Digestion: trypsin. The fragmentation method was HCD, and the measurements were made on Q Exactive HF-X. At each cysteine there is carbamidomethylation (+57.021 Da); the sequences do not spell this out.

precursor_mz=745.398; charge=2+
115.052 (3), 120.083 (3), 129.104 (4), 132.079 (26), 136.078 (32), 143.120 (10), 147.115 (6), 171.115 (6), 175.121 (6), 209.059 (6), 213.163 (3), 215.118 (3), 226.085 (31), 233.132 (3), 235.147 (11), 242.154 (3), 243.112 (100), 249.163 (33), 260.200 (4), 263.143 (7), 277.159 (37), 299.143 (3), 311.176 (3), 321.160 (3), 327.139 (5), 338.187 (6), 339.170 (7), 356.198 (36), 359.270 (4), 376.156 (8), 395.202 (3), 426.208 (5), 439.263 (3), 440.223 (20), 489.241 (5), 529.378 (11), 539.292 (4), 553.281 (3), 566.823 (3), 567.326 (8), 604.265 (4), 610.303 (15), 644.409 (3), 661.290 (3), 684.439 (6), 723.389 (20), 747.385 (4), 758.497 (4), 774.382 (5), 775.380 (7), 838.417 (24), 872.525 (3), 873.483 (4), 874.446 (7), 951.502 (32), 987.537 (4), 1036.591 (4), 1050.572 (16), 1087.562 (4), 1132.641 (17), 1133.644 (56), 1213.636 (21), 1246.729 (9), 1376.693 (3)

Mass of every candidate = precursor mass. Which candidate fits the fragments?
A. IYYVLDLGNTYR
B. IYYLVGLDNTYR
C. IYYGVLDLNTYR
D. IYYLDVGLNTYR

Selected: A, IYYVLDLGNTYR. The b and y ions that match come to 13 for A, 9 for B, 8 for C and 9 for D.

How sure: 99%
Marked peaks: 175.121 [y1]; 338.187 [y2]; 553.281 [y4]; 610.303 [y5]; 723.389 [y6]; 838.417 [y7]; 951.502 [y8]; 1050.572 [y9]; 1213.636 [y10]; 1376.693 [y11]; 277.159 [b2]; 440.223 [b3]; 539.292 [b4]; 321.160 [y2-NH3]; 249.163 [a2]; 426.208 [int(YYV)]; 136.078 [imm(Y)]
Probably co-isolated: NQLPYDIDGIVIK (2+, m/z 744.42): 147.115 [y1]; 243.112 [b2]; 260.200 [y2]; 356.198 [b3]; 359.270 [y3]; 529.378 [y5]; 644.409 [y6]; 872.525 [y8]; 1132.641 [y10]